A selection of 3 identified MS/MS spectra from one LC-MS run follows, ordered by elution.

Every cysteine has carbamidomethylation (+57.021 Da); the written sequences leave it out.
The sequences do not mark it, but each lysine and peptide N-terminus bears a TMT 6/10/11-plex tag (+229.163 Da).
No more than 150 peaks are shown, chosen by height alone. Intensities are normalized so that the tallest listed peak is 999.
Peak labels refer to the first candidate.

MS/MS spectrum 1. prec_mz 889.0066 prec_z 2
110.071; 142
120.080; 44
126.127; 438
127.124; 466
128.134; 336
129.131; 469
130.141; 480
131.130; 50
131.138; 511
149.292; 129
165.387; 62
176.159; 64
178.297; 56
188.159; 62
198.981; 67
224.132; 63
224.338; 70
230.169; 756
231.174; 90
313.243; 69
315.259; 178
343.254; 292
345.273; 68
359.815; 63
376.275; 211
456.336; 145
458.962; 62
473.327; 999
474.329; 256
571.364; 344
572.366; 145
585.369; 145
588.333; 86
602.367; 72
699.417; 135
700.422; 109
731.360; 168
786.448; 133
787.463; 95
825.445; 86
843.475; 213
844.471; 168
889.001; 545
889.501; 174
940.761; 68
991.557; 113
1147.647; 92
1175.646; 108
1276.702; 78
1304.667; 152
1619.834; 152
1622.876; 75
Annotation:
- 376.275: y1+
- 473.327: y2+
- 602.367: y3+
- 343.254: b1+
- 456.336: b2+
- 571.364: b3+
- 699.417: b4+
- 786.448: b5+
- 843.475: b6+
- 315.259: a1+
- 110.071: immonium H
- 230.169: intact tag
- 126.127: tag reporter
- 127.124: tag reporter
- 128.134: tag reporter
- 129.131: tag reporter
- 130.141: tag reporter
- 131.138: tag reporter
- 231.174: intact tag 13C
- 474.329: y2+ 13C
- 572.366: b3+ 13C
- 700.422: b4+ 13C
- 844.471: b6+ 13C
Peptide call: LIDQSGPPHEPK picked at isotope +1 (confidence 0.99)

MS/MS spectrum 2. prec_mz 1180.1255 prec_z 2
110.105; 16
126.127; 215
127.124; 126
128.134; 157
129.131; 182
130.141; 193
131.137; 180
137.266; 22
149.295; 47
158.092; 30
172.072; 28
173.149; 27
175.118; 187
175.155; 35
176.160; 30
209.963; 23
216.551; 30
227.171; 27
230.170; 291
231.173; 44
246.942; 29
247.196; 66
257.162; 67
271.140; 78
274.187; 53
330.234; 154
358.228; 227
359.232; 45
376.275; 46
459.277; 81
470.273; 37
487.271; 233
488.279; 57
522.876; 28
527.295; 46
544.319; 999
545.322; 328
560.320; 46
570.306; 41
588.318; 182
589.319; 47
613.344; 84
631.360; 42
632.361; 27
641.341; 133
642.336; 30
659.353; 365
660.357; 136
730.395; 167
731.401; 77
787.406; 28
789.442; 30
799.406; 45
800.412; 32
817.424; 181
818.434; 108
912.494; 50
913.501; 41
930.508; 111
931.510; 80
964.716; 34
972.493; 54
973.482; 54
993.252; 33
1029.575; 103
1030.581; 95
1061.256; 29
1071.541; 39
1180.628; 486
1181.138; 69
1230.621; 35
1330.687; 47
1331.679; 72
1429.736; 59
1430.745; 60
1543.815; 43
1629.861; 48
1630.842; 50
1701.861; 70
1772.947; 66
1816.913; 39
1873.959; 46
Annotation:
- 175.118: y1+
- 274.187: y2+
- 544.319: y5+
- 787.406: y7+
- 972.493: y9+
- 1429.736: y14+
- 1629.861: y16+
- 358.228: b1+
- 487.271: b2+
- 588.318: b3+
- 659.353: b4+
- 730.395: b5+
- 817.424: b6+
- 930.508: b7+
- 1029.575: b8+
- 158.092: y1-NH3+
- 257.162: y2-NH3+
- 470.273: y4-NH3+
- 527.295: y5-NH3+
- 570.306: b3-H2O+
- 641.341: b4-H2O+
- 799.406: b6-H2O+
- 912.494: b7-H2O+
- 330.234: a1+
- 459.277: a2+
- 560.320: a3+
- 631.360: a4+
- 172.072: int GN
- 271.140: int GNV
- 230.170: intact tag
- 126.127: tag reporter
- 127.124: tag reporter
- 128.134: tag reporter
- 129.131: tag reporter
- 130.141: tag reporter
- 131.137: tag reporter
- 231.173: intact tag 13C
- 359.232: b1+ 13C
- 488.279: b2+ 13C
- 545.322: y5+ 13C
- 589.319: b3+ 13C
- 632.361: a4+ 13C
- 660.357: b4+ 13C
- 731.401: b5+ 13C
- 800.412: b6-H2O+ 13C
- 818.434: b6+ 13C
- 913.501: b7-H2O+ 13C
- 931.510: b7+ 13C
- 1030.581: b8+ 13C
- 1430.745: y14+ 13C
Peptide call: QETAASLVTSAVGQQN[+0.9840]GNVVR (confidence 0.90); alternatively QETAASLVTSAVGQQ[+0.9840]NGNVVR (confidence 0.05)

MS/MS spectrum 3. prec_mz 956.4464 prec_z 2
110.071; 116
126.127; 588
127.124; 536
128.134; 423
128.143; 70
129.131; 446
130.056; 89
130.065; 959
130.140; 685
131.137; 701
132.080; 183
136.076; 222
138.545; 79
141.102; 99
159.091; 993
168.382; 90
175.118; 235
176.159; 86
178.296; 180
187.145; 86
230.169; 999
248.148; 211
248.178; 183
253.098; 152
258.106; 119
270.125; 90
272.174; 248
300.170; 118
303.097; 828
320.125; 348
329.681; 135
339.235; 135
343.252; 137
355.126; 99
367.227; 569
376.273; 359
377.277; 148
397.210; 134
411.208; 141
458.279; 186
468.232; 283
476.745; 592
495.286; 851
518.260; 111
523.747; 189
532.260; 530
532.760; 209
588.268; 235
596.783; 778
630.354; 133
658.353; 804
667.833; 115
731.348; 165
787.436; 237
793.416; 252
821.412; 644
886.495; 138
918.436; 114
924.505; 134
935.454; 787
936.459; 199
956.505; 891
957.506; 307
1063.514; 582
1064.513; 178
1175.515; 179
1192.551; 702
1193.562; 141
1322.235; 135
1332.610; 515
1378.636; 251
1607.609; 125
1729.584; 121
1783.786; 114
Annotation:
- 320.125: y2+
- 367.227: b1+
- 495.286: b2+
- 658.353: b3+
- 821.412: b4+
- 935.454: b5+
- 1063.514: b6+
- 532.260: b6++
- 1192.551: b7+
- 596.783: b7++
- 1378.636: b8+
- 918.436: b5-NH3+
- 523.747: b6-NH3++
- 588.268: b7-NH3++
- 339.235: a1+
- 630.354: a3+
- 793.416: a4+
- 258.106: int QE
- 272.174: int LW-CO
- 300.170: int LW
- 110.071: immonium H
- 136.076: immonium Y
- 159.091: immonium W
- 230.169: intact tag
- 126.127: tag reporter
- 127.124: tag reporter
- 128.134: tag reporter
- 128.143: tag reporter
- 129.131: tag reporter
- 130.140: tag reporter
- 131.137: tag reporter
- 532.760: b6++ 13C
- 936.459: b5+ 13C
- 1064.513: b6+ 13C
- 1193.562: b7+ 13C
Peptide call: HQYYNQEWTLWD (confidence 0.99)

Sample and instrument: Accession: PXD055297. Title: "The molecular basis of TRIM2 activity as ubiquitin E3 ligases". The study covers Homo sapiens and Mus musculus. Recorded for this sample: method: TMT isobaric labelling, high pH reversed-phase fractionation, nanoLC-MS/MS DDA; fraction: fraction 11. Digestion was done with trypsin. The method of fragmentation was HCD.